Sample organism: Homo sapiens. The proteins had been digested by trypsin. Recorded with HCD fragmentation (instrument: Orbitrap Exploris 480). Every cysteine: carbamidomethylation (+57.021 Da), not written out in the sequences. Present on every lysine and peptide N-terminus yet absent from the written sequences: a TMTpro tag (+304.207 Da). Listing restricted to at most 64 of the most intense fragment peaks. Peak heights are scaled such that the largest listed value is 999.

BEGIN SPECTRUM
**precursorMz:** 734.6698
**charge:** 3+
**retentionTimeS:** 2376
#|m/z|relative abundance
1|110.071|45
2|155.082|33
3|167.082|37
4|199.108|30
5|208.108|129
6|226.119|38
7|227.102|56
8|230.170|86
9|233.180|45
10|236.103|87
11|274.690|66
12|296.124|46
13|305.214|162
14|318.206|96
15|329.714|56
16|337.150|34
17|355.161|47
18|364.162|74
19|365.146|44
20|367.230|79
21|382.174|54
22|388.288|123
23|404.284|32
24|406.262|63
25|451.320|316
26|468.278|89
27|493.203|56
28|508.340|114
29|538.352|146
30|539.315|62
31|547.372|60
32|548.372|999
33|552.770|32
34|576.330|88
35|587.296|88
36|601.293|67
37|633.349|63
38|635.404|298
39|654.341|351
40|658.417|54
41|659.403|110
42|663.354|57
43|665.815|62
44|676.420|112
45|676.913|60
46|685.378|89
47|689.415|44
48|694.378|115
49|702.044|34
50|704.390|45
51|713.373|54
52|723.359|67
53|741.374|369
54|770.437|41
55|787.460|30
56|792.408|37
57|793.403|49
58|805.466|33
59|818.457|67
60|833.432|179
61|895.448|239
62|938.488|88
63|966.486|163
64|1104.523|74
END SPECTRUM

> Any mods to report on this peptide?
Yes, list phosphorylation on S8 and phosphorylation on S9.

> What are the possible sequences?
YADSPGAS[Phospho]S[Phospho]PEQPK, 99%

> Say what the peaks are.
451.32 y1, 548.37 y2, 274.69 y2^2, 805.47 y4, 468.28 b1, 539.32 b2, 654.34 b3, 741.37 b4, 895.45 b6, 966.49 b7, 658.42 y3-H2O, 659.40 y3-NH3, 787.46 y4-H2O, 723.36 b4-H2O, 938.49 a7, 155.08 int. PG, 199.11 int. PE-CO, 226.12 int. QP, 227.10 int. PE, 337.15 int. PEQ-H2O, 355.16 int. PEQ, 305.21 intact tag

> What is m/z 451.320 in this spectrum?
The ion observed at m/z 451.320 is y1. It represents the last residue (K), charge 1+.

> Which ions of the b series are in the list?
b1, b2, b3, b4, b6 and b7.

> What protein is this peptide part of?
ETS-related transcription factor Elf-1 (ELF1, P32519), residues 160 to 173.

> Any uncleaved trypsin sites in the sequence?
Zero missed sites.